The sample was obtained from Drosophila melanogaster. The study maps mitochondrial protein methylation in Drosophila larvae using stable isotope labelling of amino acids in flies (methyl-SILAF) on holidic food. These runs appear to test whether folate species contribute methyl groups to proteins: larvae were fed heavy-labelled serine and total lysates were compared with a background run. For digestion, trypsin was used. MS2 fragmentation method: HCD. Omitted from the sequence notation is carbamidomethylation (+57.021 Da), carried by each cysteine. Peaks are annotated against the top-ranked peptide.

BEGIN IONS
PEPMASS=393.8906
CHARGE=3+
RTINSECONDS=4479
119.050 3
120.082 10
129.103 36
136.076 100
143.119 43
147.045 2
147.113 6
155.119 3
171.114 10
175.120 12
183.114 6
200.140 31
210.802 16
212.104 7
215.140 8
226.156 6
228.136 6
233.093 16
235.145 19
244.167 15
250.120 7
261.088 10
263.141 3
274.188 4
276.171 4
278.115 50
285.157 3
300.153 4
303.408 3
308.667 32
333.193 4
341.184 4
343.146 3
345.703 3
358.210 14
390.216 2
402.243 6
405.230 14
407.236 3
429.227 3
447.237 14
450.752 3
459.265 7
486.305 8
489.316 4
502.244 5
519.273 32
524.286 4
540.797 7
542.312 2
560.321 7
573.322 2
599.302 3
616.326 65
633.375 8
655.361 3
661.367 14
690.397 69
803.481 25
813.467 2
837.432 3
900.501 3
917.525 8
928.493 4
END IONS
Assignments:
* 147.113 = y1
* 244.167 = y2
* 358.210 = y3
* 486.305 = y4
* 633.375 = y5
* 690.397 = y6
* 345.703 = y6^2
* 803.481 = y7
* 402.243 = y7^2
* 917.525 = y8
* 459.265 = y8^2
* 540.797 = y9^2
* 263.141 = b2
* 129.103 = y1-18
* 226.156 = y2-18
* 341.184 = y3-17
* 900.501 = y8-17
* 450.752 = y8-17^2
* 235.145 = a2
* 285.157 = internal-NIG
* 333.193 = internal-GFK
* 390.216 = internal-FKN
* 447.237 = internal-GFKN
* 120.082 = F immonium
* 136.076 = Y immonium
Interpretation: VYNIGFKNPK
Confidence: 99%
Not ruled out: none in contention
PTMs: none
Calculated mass: 1178.6448 Da
Precursor error: +4.4 ppm
Intensity explained: 46%
Cleavages seen: 9 of 9
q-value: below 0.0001
Protein match: GTP:AMP phosphotransferase, mitochondrial (Ak3, Q9VGU6)
Protein's organism: Drosophila melanogaster
Stretches of unproven order: none